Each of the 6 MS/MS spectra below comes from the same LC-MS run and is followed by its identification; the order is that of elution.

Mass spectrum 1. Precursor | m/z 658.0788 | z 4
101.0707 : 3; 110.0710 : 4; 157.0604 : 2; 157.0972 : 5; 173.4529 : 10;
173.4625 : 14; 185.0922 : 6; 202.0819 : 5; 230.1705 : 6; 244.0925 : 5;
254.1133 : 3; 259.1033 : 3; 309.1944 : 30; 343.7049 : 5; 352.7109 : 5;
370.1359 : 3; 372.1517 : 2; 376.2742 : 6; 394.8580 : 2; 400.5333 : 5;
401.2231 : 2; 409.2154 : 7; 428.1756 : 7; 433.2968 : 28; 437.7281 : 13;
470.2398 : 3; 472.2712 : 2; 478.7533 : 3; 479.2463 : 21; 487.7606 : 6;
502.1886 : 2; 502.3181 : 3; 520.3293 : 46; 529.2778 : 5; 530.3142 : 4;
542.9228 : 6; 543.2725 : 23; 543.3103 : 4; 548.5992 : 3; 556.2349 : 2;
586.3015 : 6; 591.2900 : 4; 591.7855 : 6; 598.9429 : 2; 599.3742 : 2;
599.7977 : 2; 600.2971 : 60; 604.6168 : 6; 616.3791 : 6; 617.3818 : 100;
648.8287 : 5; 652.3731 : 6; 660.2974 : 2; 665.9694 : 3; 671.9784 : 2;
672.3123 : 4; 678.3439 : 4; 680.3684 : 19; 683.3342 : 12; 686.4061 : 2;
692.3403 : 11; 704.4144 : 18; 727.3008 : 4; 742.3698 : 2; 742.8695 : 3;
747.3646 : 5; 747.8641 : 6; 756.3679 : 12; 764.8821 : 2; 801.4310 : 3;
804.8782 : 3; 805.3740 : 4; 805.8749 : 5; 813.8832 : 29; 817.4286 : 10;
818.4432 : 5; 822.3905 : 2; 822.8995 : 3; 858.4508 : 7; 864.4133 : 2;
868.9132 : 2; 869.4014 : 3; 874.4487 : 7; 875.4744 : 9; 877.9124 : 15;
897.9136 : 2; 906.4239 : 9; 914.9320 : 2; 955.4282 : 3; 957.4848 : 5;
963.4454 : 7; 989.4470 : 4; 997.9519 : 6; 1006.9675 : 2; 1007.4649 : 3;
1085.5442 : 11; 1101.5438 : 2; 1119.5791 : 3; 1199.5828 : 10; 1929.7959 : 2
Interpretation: (+229.16)-GGQAHHGT(-18.01)QNPSQDQGNSPSGK(+229.16), probability 90%
Peak annotations: y1 = 376.27, y2 = 433.30, y3 = 520.33, y4 = 617.38, y4++ = 309.19, y5 = 704.41, y5++ = 352.71, y7 = 875.47, b3 = 472.27, b4 = 543.31, b5 = 680.37, b6 = 817.43, b6++ = 409.22, b7 = 874.45, b7++ = 437.73, b8 = 957.48, b8++ = 479.25, b9 = 1085.54, b9++ = 543.27, b10 = 1199.58, b10++ = 600.30, b10+++ = 400.53, b11++ = 648.83, b12++ = 692.34, b13++ = 756.37, b14++ = 813.88, b14+++ = 542.92, b15++ = 877.91, b16++ = 906.42, b16+++ = 604.62, b17++ = 963.45, b18++ = 1006.97, y3-H2O = 502.32, y4-H2O = 599.37, y5-H2O = 686.41, y5-H2O++ = 343.70, y6-NH3 = 801.43, y6-NH3++ = 401.22, y7-NH3 = 858.45, y9-NH3 = 1101.54, b8-H2O++ = 470.24, b10-H2O++ = 591.29, b10-NH3++ = 591.79, b12-H2O++ = 683.33, b13-H2O++ = 747.36, b14-H2O++ = 804.88, b14-NH3++ = 805.37, b15-H2O++ = 868.91, b15-NH3++ = 869.40, b16-NH3++ = 897.91, b18-H2O++ = 997.95, a5 = 652.37, internal PS-CO = 157.10, internal PS = 185.09, internal NS = 202.08, internal QD = 244.09, internal GNS = 259.10, internal QDQ = 372.15, internal PSQD = 428.18, internal PSQDQ = 556.23, imm. Q = 101.07, imm. H = 110.07, intact tag = 230.17, b13-H2O++ iso1 = 747.86, b14-NH3++ iso1 = 805.87, b18++ iso1 = 1007.46

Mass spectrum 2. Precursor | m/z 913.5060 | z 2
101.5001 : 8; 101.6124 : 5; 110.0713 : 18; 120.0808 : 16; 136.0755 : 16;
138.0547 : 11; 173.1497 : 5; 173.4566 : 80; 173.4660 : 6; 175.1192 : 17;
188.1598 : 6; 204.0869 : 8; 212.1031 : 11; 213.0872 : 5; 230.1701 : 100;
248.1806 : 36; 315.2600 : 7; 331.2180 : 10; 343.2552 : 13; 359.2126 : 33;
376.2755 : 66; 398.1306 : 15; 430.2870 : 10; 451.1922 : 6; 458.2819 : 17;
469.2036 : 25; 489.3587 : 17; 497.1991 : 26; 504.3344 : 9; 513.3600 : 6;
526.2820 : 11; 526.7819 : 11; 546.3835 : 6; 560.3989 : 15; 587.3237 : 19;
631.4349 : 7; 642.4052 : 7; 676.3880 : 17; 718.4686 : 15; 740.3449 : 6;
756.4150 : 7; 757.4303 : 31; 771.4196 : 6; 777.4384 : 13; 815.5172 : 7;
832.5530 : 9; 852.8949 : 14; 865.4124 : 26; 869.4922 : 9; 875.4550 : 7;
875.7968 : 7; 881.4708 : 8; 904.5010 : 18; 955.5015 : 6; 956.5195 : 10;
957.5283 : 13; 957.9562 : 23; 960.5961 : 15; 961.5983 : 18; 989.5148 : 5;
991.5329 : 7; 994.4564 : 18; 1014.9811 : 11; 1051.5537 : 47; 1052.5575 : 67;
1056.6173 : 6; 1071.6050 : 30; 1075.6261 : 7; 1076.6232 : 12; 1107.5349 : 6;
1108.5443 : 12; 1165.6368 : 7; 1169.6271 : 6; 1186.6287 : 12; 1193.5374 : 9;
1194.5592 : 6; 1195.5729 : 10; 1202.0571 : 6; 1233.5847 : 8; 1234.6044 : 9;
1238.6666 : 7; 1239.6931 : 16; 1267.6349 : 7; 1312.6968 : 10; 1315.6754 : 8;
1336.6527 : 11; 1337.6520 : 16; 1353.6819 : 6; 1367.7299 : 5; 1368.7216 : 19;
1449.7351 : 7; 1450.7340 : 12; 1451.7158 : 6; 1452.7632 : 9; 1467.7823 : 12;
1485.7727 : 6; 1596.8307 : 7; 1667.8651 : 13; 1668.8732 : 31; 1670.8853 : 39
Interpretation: (+229.16)-EVEYDELSAALK(+229.16) selected as M+1, probability 99%
Peak annotations: y1 = 376.28, y2 = 489.36, y3 = 560.40, y4 = 631.43, y5 = 718.47, y7 = 960.60, y8 = 1075.63, y9 = 1238.67, y10 = 1367.73, b1 = 359.21, b2 = 458.28, b3 = 587.32, b5 = 865.41, b6 = 994.46, b7 = 1107.53, b8 = 1194.56, b10 = 1336.65, b11 = 1449.74, a1 = 331.22, a2 = 430.29, p-NH3++ = 904.50, imm. Y = 136.08, intact tag = 230.17, y7 iso1 = 961.60, y8 iso1 = 1076.62, b7 iso1 = 1108.54, b8 iso1 = 1195.57, b10 iso1 = 1337.65, y10 iso1 = 1368.72, b11 iso1 = 1450.73

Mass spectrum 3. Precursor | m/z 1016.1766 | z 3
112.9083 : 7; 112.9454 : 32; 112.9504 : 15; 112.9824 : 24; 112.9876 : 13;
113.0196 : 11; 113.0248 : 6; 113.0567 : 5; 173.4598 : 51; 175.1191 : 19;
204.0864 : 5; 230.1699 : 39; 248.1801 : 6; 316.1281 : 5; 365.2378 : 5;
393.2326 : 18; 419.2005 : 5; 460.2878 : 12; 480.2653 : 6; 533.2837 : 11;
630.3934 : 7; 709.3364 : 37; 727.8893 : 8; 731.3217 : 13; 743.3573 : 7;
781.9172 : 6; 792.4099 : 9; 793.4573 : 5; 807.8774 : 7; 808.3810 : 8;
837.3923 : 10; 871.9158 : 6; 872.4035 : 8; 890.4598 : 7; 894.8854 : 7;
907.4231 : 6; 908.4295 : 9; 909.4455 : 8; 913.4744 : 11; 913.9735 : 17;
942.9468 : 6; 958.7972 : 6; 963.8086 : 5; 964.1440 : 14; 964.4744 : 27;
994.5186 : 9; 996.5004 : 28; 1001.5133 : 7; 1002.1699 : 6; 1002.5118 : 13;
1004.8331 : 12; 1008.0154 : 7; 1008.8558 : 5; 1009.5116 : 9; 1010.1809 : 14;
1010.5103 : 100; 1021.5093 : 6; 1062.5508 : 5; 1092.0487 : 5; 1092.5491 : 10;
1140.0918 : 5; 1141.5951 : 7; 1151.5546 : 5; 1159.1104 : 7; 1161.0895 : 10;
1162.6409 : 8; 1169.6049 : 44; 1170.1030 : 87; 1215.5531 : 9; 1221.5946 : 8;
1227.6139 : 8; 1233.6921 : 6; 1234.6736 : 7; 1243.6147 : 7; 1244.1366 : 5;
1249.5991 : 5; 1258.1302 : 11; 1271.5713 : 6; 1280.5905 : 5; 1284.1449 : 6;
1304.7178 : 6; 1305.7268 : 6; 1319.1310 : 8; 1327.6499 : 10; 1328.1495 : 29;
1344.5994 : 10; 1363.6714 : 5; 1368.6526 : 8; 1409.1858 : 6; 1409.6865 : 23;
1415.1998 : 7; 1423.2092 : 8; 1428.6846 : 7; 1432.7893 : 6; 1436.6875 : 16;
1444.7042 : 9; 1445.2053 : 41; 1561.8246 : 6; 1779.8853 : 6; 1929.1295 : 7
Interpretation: (+229.16)-YSNDGAALAELEEQAASANK(+229.16)PNFR with a sodium ion in place of a proton (+21.982 Da) (unlocalised), probability 90%
Peak annotations: y1 = 175.12, y4 = 533.28, y8 = 1162.64, y9 = 1233.69, y10 = 1304.72, y11 = 1432.79, y12++ = 792.41, y14++ = 913.47, y20++ = 1169.60, y22++ = 1284.14, y23++ = 1327.65, b1 = 393.23, b2 = 480.27, b4 = 709.34, b6 = 837.39, b7 = 908.43, b8 = 1021.51, b9 = 1092.55, b10 = 1221.59, y3-NH3 = 419.20, y20-NH3++ = 1161.09, y23-NH3++ = 1319.13, a1 = 365.24, p-H2O+++ = 1010.18, p-NH3+++ = 1010.51, intact tag = 230.17, y14++ iso1 = 913.97, y20++ iso1 = 1170.10, y10 iso1 = 1305.73, y23++ iso1 = 1328.15

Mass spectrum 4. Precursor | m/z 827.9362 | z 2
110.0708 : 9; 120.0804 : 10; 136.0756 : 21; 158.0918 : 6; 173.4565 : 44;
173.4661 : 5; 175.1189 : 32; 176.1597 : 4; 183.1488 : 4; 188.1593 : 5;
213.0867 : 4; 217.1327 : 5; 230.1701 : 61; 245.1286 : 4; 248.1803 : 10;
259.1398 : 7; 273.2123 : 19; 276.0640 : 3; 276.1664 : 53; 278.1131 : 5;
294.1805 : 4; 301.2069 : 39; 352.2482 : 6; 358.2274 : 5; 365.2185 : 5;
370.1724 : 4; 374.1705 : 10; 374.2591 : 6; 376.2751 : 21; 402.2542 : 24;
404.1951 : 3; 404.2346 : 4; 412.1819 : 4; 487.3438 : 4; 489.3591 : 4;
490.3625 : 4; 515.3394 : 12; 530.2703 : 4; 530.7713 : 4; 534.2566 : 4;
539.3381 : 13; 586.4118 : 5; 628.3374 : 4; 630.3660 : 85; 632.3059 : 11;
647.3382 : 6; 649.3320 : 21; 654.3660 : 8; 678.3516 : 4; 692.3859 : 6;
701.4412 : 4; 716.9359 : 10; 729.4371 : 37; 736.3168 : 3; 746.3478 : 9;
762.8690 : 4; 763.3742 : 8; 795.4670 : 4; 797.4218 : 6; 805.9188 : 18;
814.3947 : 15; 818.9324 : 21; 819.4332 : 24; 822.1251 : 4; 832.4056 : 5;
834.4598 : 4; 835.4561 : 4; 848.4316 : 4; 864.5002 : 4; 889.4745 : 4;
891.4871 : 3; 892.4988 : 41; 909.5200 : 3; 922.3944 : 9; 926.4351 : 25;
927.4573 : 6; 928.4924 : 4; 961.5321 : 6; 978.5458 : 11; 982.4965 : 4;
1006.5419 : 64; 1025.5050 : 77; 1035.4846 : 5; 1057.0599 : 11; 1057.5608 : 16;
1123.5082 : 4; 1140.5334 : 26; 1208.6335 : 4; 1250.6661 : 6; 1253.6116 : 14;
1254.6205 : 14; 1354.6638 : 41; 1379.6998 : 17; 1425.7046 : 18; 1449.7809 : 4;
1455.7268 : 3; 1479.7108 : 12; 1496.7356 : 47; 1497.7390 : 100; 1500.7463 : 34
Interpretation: (+229.16)-ATLDVYNPFETR, probability 99%
Peak annotations: y1 = 175.12, y2 = 276.17, y5 = 649.33, y6 = 763.37, y7 = 926.44, y8 = 1025.51, y9 = 1140.53, y10 = 1253.61, y11 = 1354.66, b1 = 301.21, b2 = 402.25, b3 = 515.34, b4 = 630.37, b5 = 729.44, b6 = 892.50, b7 = 1006.54, b9 = 1250.67, b10 = 1379.70, y1-NH3 = 158.09, y2-NH3 = 259.14, y5-NH3 = 632.31, y6-NH3 = 746.35, y9-NH3 = 1123.51, a1 = 273.21, a2 = 374.26, a3 = 487.34, a5 = 701.44, a6 = 864.50, a7 = 978.55, p-H2O++ = 818.93, internal PF-CO = 217.13, internal PF = 245.13, internal YN = 278.11, internal PFE = 374.17, imm. F = 120.08, imm. Y = 136.08, intact tag = 230.17, p-H2O++ iso1 = 819.43, y10 iso1 = 1254.62

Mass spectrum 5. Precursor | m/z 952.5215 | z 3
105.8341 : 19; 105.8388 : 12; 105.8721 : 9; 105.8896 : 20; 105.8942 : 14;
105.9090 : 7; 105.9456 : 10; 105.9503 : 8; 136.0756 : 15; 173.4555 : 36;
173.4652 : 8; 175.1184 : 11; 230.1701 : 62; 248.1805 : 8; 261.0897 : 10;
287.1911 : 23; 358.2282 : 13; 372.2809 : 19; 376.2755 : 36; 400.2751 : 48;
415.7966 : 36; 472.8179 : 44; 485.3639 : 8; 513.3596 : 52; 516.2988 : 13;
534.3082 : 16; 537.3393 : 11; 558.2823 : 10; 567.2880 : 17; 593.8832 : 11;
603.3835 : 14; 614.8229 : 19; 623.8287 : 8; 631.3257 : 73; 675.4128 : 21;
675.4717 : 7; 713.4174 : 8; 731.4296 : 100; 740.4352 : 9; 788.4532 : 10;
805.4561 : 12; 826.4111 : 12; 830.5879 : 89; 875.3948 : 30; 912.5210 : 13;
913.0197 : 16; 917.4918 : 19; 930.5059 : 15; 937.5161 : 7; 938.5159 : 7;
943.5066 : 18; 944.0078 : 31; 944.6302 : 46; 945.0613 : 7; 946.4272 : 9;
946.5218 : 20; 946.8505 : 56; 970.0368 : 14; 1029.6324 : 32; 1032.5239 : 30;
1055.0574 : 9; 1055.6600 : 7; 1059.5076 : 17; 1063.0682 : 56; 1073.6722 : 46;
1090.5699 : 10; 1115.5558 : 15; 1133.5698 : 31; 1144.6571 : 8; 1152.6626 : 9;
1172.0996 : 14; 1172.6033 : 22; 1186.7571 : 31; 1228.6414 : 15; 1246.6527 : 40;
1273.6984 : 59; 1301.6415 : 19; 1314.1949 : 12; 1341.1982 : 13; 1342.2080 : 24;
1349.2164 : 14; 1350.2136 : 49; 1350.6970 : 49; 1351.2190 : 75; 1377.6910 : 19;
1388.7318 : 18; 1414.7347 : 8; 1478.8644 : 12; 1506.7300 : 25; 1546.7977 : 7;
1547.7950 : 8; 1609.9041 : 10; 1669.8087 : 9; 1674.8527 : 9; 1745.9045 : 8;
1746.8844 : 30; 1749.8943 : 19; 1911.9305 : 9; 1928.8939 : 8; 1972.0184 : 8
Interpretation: (+229.16)-GIIW(+31.99)GEDTLMEYLENPK(+229.16)K(+229.16), probability 90%
Peak annotations: y1 = 376.28, y3 = 830.59, y3++ = 415.80, y4 = 944.63, y4++ = 472.82, y5 = 1073.67, y5++ = 537.34, y6 = 1186.76, y6++ = 593.88, y7++ = 675.41, y8 = 1478.86, y9 = 1609.90, y9++ = 805.46, y11++ = 912.52, y12++ = 970.04, y14++ = 1063.07, y15++ = 1172.10, y16++ = 1228.64, b1 = 287.19, b2 = 400.28, b3 = 513.36, b4 = 731.43, b5 = 788.45, b6 = 917.49, b7 = 1032.52, b8 = 1133.57, b9 = 1246.65, b10 = 1377.69, b11 = 1506.73, b12 = 1669.81, b14 = 1911.93, y5-H2O = 1055.66, b4-H2O = 713.42, b8-H2O = 1115.56, a2 = 372.28, a3 = 485.36, p-H2O+++ = 946.52, p-NH3+++ = 946.85, internal ME = 261.09, imm. Y = 136.08, intact tag = 230.17, y11++ iso1 = 913.02, y15++ iso1 = 1172.60

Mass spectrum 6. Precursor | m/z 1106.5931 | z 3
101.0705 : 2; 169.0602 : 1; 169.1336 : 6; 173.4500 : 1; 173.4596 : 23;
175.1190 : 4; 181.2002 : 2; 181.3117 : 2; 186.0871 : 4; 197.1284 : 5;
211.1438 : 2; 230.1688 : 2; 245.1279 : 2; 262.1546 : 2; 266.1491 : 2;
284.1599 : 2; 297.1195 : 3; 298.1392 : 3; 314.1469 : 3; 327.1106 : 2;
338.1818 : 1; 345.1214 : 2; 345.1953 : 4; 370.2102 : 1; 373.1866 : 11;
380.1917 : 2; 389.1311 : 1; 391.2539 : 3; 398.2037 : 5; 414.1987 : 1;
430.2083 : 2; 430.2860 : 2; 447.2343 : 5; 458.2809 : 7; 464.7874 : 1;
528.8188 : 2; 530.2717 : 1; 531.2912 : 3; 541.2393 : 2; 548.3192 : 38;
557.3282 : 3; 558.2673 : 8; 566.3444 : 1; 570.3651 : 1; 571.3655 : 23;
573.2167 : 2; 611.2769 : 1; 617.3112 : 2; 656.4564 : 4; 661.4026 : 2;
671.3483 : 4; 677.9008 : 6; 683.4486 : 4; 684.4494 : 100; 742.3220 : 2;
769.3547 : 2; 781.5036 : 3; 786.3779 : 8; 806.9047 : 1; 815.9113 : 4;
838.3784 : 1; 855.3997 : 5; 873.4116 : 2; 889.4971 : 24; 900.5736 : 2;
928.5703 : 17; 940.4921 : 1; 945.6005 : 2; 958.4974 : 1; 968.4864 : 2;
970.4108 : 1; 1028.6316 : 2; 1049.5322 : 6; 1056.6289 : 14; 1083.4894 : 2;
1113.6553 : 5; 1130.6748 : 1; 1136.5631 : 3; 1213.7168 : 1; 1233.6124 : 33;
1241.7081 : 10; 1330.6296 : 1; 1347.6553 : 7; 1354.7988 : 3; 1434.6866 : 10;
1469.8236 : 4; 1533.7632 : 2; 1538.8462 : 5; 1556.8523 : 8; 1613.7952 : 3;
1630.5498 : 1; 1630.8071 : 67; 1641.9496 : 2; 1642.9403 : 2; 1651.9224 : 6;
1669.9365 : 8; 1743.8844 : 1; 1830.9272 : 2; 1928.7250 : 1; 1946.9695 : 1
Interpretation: (+229.16)-DILLPFQGQLDSIP(+15.99)VSNPSC(+57.02)PMIPLYR selected as M+2, probability 90%
Peak annotations: y1 = 175.12, y2 = 338.18, y4 = 548.32, y5 = 661.40, y7 = 889.50, y8 = 1049.53, y9 = 1136.56, y10 = 1233.61, y10++ = 617.31, y11 = 1347.66, y12 = 1434.69, y13 = 1533.76, b1 = 345.20, b2 = 458.28, b3 = 571.37, b4 = 684.45, b5 = 781.50, b6 = 928.57, b7 = 1056.63, b8 = 1113.66, b9 = 1241.71, b10 = 1354.80, b11 = 1469.82, b12 = 1556.85, b13 = 1669.94, y4-NH3 = 531.29, y4-NH3++ = 266.15, y11-NH3 = 1330.63, b12-H2O = 1538.85, b13-H2O = 1651.92, a2 = 430.29, a4 = 656.46, a6 = 900.57, a7 = 1028.63, a9 = 1213.72, a13 = 1641.95, internal QG = 186.09, internal LP = 211.14, internal PF = 245.13, internal QGQ = 314.15, internal PSC(+57.02)-H2O = 327.11, internal PSC(+57.02) = 345.12, internal PFQ = 373.19, internal C(+57.02)PM = 389.13, internal VSNP = 398.20, internal GQLD = 414.20, internal PFQG = 430.21, internal PFQGQ = 558.27, internal PSC(+57.02)PM = 573.22, internal PFQGQL = 671.35, imm. Q = 101.07, intact tag = 230.17, a13 iso1 = 1642.94

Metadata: Derived from Homo sapiens. The sample: material: sperm from semen; clinical group: normal. Enzymatic digestion was performed using trypsin. The instrument in this experiment was Orbitrap Fusion; ions were fragmented by HCD.